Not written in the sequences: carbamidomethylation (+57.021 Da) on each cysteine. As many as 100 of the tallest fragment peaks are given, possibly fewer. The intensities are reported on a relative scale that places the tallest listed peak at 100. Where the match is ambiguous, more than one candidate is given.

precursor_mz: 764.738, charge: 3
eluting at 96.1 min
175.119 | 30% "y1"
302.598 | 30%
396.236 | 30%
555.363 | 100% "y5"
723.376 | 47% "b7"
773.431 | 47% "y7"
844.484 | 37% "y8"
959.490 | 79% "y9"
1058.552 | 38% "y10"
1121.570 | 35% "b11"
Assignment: GTTNLHVPSDVIVDASMPALVR
Probability: 0.90
Chemical formula: C99H166N28O32S; Monoisotopic mass: 2291.1944 Da; Intensity explained: 87%; Observed mass: 2291.192 Da; Order not shown by the fragments: G1-V7, P8-V11, S16-M17, P18-V21

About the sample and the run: Sample source (organism): Microbacterium sp. Sample details: strain: Viu2A. The peptides come from proteins digested with trypsin. Acquired on Q Exactive HF.